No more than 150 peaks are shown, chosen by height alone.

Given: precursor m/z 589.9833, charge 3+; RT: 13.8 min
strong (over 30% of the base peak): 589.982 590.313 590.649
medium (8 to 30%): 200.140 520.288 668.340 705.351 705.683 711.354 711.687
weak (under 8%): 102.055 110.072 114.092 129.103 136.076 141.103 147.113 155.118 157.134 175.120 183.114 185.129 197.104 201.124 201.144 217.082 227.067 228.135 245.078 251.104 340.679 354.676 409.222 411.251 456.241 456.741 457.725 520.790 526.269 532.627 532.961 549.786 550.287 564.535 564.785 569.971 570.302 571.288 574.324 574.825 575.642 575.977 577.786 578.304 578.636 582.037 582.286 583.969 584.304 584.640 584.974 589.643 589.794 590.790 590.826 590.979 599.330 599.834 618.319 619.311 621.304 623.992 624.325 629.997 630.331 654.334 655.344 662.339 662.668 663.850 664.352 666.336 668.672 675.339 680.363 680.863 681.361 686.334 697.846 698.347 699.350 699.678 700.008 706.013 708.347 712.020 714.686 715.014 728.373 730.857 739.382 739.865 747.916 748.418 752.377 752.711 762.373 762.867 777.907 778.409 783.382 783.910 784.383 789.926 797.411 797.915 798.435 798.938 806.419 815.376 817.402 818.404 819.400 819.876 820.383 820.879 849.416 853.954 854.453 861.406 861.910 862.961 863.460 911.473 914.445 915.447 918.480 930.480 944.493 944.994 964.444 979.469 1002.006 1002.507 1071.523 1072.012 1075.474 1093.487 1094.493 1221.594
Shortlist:
* GRVEEHILGRPDAYR (confidence 99%)
Elemental formula: C76H122N26O23 | Monoisotopic mass: 1766.9176 Da | Mass error: +5.9 ppm | Explained intensity: 50% | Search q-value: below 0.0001 | Observed mass: 1766.928 Da | Order not shown by the fragments: G1-R2, I7-R10, P11-D12, A13-Y14
Fragment annotation: immonium E (102.055); immonium H (110.072); immonium Y (136.076); y1 (175.120); b2-NH3 (197.104); b6++ (354.676); y3 (409.222); b5 (571.288); b10++ (574.324); b10++ isotope (574.825); prec-NH3+++ (584.304); prec-NH3+++ isotope (584.640); prec-NH3+++ 2nd isotope (584.974); prec+++ (589.982); prec+++ isotope (590.313); prec+++ 2nd isotope (590.649); prec+++ 3rd isotope (590.979); y10++ (599.330); y10++ isotope (599.834); y5 (621.304); y11++ (663.850); y11++ isotope (664.352); b12++ (680.363); b12++ isotope (680.863); b12++ 2nd isotope (681.361); b6 (708.347); y12++ (728.373); y13++ (777.907); y13++ isotope (778.409); b14++ (797.411); b14++ isotope (797.915); y7-NH3 (817.402); y7-NH3 isotope (818.404); y8-NH3 (930.480)
Likely co-fragmented peptide: NIEDYETARIDKKEQDHVR (4+), giving b2 (228.135); y3 (411.251); y5 (654.334); y6 (783.382); y7 (911.473)

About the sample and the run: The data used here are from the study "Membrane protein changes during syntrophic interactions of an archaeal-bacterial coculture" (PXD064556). Species listed for the study: Nitratidesulfovibrio vulgaris str. Hildenborough and Methanococcus maripaludis S2. Sample details: material: whole cells; medium: CCMA medium, anaerobic, 37 °C; time: stationary phase. Cleaved with trypsin. Instrument: Orbitrap Exploris 480; fragmentation: HCD.